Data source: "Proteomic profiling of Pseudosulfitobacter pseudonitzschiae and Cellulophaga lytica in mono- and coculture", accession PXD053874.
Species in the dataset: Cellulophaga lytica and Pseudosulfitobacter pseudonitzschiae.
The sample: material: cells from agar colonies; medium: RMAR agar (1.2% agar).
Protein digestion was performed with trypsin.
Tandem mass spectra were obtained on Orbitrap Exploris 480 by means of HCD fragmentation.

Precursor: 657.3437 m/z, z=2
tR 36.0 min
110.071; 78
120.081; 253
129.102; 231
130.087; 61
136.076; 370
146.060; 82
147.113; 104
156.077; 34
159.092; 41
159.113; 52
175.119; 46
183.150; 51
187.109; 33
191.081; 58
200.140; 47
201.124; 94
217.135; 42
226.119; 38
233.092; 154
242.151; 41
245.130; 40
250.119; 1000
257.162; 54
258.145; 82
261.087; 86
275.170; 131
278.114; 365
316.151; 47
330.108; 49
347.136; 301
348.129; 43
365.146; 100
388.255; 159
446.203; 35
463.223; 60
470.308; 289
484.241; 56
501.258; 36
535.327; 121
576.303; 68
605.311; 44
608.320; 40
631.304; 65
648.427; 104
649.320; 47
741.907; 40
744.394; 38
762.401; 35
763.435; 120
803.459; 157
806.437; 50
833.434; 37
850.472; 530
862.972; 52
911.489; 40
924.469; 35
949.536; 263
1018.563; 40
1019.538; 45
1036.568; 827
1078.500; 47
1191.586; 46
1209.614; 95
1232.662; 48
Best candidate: NYSVSDLFLQK
Confidence in the match: secure, 99%
PTMs: none | Molecular formula: C60H92N14O19 | Monoisotopic mass: 1312.6663 Da | Precursor mass error: +5.0 ppm | Source protein: TonB-dependent receptor plug (Celly_0665, F0RB98) | Organism: Cellulophaga lytica | Measured neutral mass: 1312.673 Da
Matched peaks: 147.113 y1; 275.170 y2; 388.255 y3; 535.327 y4; 763.435 y6; 850.472 y7; 949.536 y8; 1036.568 y9; 278.114 b2; 365.146 b3; 129.102 y1-H2O; 130.087 y1-NH3; 257.162 y2-H2O; 258.145 y2-NH3; 833.434 y7-NH3; 1018.563 y9-H2O; 1019.538 y9-NH3; 261.087 b2-NH3; 347.136 b3-H2O; 446.203 b4-H2O; 250.119 a2; 159.113 internal SV-CO; 187.109 internal SV; 242.151 internal LQ; 316.151 internal SDL; 120.081 imm(F); 136.076 imm(Y)